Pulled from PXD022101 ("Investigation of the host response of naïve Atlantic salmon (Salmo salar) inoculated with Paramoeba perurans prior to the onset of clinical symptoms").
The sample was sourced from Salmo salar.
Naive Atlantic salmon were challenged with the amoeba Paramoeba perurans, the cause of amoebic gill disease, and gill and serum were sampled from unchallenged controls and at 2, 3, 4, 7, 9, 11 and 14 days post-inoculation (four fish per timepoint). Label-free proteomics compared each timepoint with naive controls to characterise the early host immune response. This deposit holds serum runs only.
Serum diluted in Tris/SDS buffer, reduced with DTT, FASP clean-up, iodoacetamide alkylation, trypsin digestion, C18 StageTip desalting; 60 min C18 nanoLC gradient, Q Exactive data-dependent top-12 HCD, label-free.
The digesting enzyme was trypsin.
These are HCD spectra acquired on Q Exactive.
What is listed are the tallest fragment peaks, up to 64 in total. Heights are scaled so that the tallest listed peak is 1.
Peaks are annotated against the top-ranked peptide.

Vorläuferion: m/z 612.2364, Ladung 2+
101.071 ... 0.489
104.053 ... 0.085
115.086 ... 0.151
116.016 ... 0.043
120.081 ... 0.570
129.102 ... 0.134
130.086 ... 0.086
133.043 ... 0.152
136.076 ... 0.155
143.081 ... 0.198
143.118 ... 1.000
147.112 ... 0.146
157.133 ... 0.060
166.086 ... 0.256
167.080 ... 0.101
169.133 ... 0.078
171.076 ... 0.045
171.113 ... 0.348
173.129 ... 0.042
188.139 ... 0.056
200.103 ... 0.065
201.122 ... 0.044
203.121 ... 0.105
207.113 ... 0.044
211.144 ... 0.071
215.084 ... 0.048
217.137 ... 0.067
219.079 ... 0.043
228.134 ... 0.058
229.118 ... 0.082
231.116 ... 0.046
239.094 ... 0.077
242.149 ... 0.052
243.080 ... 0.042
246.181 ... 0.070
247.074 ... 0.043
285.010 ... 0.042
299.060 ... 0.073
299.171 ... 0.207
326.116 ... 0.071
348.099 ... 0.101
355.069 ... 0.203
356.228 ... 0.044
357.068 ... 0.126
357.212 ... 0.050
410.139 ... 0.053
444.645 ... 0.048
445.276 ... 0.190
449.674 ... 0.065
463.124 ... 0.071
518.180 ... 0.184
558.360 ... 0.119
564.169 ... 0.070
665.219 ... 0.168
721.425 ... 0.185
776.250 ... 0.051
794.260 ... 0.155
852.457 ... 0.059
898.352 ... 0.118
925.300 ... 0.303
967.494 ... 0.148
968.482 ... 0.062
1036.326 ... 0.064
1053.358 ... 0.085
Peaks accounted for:
  166.086 y1
  326.116 y2
  463.124 y3
  564.169 y4
  665.219 y5
  794.260 y6
  925.300 y7
  1053.358 y8
  171.113 b2
  299.171 b3
  898.352 b8
  776.250 y6-H2O
  1036.326 y8-NH3
  143.118 a2
  242.149 int. LQ
  101.071 immonium Q
  104.053 immonium M
  120.081 immonium F
  133.043 immonium C(cam)
Best match: GLQMETTDC[+57.0215]F, carrying a sodium ion in place of a proton (+21.982 Da) at an undetermined site
Certainty: 90%
Runners-up: nothing close
Protein's organism: Salmo salar